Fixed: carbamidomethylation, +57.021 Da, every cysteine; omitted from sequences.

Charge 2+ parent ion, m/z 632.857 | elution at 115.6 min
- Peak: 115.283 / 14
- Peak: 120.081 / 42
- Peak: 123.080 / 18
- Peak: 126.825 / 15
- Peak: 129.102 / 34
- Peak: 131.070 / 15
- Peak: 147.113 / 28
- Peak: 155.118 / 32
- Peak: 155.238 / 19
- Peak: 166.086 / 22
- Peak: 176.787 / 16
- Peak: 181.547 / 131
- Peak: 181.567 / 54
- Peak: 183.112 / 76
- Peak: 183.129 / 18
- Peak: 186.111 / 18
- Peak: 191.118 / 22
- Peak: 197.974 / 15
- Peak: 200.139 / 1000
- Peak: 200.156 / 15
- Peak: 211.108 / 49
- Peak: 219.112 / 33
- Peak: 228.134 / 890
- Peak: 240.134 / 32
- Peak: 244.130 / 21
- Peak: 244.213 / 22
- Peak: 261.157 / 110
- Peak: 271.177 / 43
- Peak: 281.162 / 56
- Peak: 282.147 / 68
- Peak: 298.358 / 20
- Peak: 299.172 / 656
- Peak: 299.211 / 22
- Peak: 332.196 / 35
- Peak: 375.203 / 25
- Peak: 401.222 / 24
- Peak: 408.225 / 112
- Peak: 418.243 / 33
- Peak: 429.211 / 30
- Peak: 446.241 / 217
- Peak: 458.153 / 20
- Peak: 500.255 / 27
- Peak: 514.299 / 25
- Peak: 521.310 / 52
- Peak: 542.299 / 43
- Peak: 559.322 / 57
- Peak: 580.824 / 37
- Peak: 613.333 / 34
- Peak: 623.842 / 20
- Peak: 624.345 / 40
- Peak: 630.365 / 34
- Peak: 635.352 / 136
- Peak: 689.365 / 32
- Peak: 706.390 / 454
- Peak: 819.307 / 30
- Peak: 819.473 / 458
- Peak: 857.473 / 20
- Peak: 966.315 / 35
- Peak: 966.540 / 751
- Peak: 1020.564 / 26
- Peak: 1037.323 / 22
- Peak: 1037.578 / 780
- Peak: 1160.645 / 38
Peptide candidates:
* NLAFIANLFNK: firm
Theoretical neutral mass: 1263.6976 Da; Protein: Plastin-2 (Lcp1, Q61233); Protein's organism: Mus musculus; Measured neutral mass: 1263.699 Da; Peptide ends: one end was not made by the enzyme; Order not fixed by the main ion series: N1-L2
Ions assigned:
a2+: 200.14
b2+: 228.13
y9+: 1037.58
y8+: 966.54
b3+: 299.17
y7+: 819.47
y6+: 706.39
b4+: 446.24
y5+: 635.35
y3+: 408.23
y2+: 261.16
b3-NH3+: 282.15
b5+: 559.32
b3-H2O+: 281.16
y4+: 521.31
b2-NH3+: 211.11
b5-NH3+: 542.30
a3+: 271.18
imm. F: 120.08
precursor-NH3++: 624.35
internal LAF: 332.20
b6-NH3+: 613.33
b6+: 630.37
y1-H2O+: 129.10
a4+: 418.24
internal AF: 219.11
y6-NH3+: 689.37
b4-NH3+: 429.21
y1+: 147.11
internal NLF: 375.20
internal AF-CO: 191.12
y2-NH3+: 244.13

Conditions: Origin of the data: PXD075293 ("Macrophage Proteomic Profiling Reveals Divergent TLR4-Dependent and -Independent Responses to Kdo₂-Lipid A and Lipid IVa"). Organism: Mus musculus. The proteins had been digested by trypsin. Mass spectrometer LTQ Orbitrap Elite, fragmentation HCD.